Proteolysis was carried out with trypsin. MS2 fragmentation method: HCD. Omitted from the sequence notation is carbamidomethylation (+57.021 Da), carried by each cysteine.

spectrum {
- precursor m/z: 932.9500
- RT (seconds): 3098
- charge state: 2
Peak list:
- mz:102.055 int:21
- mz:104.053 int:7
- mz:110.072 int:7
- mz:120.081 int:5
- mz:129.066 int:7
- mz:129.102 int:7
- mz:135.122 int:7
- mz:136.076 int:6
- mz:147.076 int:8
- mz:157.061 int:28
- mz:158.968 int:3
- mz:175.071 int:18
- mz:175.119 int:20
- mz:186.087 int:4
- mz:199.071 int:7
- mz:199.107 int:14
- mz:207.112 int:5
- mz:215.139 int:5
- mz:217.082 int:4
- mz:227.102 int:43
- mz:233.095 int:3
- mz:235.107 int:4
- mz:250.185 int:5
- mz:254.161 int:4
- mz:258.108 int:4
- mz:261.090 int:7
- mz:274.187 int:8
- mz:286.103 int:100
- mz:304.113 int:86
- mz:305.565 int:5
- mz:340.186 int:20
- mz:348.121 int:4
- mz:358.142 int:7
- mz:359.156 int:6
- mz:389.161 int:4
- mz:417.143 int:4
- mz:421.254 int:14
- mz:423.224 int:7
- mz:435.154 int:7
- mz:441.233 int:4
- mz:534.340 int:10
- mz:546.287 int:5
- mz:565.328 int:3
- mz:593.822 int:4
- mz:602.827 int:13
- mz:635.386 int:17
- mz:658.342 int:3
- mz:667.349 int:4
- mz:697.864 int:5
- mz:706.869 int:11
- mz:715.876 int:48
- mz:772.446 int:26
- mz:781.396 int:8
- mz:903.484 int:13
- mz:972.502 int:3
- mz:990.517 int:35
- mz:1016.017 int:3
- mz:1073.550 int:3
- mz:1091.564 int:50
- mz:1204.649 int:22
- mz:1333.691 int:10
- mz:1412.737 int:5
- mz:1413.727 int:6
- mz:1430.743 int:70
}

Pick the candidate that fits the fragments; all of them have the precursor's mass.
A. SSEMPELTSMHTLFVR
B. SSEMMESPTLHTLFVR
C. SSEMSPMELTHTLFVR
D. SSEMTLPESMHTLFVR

A (SSEMPELTSMHTLFVR).

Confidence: 0.99
Annotation:
  102.055 E immonium
  104.053 M immonium
  110.072 H immonium
  120.081 F immonium
  147.076 a2
  157.061 b2-H2O
  175.071 b2
  175.119 y1
  199.071 SE-H2O internal
  199.107 PE-CO internal
  215.139 LT internal
  217.082 SE internal
  227.102 PE internal
  233.095 EM-CO internal
  261.090 EM internal
  274.187 y2
  286.103 b3-H2O
  304.113 b3
  340.186 PEL internal
  348.121 SEM internal
  358.142 EMP internal
  417.143 b4-H2O
  421.254 y3
  435.154 b4
  441.233 PELT internal
  534.340 y4
  546.287 y9(2+)
  593.822 y10-H2O(2+)
  602.827 y10(2+)
  635.386 y5
  658.342 y11-H2O(2+)
  667.349 y11(2+)
  706.869 y12-H2O(2+)
  715.876 y12(2+)
  772.446 y6
  781.396 y13(2+)
  903.484 y7
  972.502 y8-H2O
  990.517 y8
  1073.550 y9-H2O
  1091.564 y9
  1204.649 y10
  1333.691 y11
  1412.737 y12-H2O
  1413.727 y12-NH3
  1430.743 y12